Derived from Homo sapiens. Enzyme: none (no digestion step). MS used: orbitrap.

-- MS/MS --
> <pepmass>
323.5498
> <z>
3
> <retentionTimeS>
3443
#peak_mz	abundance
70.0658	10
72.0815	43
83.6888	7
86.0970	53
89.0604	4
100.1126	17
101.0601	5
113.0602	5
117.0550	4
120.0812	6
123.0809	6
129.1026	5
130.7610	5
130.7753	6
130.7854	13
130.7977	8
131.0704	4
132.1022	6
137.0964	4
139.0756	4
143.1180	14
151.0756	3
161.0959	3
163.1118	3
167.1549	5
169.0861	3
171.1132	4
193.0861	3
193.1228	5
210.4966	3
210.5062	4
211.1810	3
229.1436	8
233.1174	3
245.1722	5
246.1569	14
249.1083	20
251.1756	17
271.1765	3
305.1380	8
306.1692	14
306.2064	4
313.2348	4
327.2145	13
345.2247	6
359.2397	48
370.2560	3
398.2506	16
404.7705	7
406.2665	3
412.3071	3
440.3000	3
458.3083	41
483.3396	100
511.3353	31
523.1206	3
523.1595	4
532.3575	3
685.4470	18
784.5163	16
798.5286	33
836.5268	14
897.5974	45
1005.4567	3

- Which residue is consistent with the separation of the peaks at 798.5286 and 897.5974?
  The spacing of 99.0688 matches valine (V), whose residue mass is 99.0684.

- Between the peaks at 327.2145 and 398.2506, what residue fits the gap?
  The peaks are 71.0361 apart, matching alanine (A) with residue mass 71.0371.

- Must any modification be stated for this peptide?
  No.

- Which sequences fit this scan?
  AVRALVARL (prob. 0.99)

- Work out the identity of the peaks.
  - imm(V), 72.0815
- imm(L/I), 86.0970
- y1, 132.1022
- a2, 143.1180
- b2, 171.1132
- y2-17, 271.1765
- b3, 327.2145
- y3, 359.2397
- a4, 370.2560
- b4, 398.2506
- y4-18, 440.3000
- y4, 458.3083
- a5, 483.3396
- b5, 511.3353
- y7, 798.5286
- y8, 897.5974

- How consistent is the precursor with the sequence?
  -1.6 ppm, based on a calculated m/z of 323.5503.